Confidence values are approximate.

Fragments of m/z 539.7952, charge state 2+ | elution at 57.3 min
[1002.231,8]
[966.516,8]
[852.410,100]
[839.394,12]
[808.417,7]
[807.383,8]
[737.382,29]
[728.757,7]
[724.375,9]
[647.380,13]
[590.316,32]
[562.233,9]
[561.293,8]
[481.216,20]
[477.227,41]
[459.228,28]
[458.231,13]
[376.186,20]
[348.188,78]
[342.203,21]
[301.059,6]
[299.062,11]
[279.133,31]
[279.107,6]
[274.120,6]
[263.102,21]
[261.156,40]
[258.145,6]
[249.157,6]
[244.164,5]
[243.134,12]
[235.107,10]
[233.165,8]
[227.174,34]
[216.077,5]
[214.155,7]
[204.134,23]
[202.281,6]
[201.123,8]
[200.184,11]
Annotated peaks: none made
Sequence: none found

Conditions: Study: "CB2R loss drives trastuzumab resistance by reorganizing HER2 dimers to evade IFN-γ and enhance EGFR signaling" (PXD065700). The sample was sourced from Homo sapiens. Experimental condition: strain: HEK293T; material: cells; genotype: HER2 overexpression. For digestion, trypsin was used. Spectra from Q Exactive, fragmentation method HCD.